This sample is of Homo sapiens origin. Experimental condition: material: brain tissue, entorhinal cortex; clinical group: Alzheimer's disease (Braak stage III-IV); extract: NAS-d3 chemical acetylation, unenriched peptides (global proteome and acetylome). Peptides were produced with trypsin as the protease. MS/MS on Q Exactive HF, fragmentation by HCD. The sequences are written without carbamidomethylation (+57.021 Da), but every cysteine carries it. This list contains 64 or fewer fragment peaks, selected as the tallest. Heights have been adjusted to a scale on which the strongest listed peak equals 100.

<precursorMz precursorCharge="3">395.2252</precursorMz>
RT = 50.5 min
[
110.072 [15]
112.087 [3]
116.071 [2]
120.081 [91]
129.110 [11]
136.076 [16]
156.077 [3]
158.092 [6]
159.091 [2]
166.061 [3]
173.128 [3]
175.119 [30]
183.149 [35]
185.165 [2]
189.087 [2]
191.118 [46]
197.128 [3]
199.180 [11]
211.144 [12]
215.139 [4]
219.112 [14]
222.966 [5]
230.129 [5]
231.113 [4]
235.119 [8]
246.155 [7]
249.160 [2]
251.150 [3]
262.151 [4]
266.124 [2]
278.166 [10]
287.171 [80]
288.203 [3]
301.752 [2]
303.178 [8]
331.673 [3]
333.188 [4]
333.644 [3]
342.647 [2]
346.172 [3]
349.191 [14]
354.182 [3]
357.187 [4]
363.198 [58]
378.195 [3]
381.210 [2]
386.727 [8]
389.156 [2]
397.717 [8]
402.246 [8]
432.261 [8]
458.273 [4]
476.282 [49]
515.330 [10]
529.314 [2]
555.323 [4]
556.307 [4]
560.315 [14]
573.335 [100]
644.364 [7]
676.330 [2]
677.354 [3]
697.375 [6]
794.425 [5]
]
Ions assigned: 175.119 (y(1)+), 246.155 (y(2)+), 333.188 (y(3)+), 432.261 (y(4)+), 560.315 (y(5)+), 697.375 (y(6)+), 349.191 (y(6)++), 794.425 (y(7)+), 397.717 (y(7)++), 158.092 (y(1)-NH3+), 199.180 (a(2)+), 110.072 (imm(H)), 112.087 (imm(R-NH3)), 136.076 (imm(Y))
Peptide matches: {"LLYPHQVSAR": "very high"}
Modifications: none
Molecular formula: C54H86N16O14
Calculated monoisotopic mass: 1182.6509 Da
Mass error: +2.4 ppm
Explained intensity: 18%
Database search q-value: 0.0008
Species: Homo sapiens
Neutral mass: 1182.654 Da
Stretches of unproven order: L1-Y3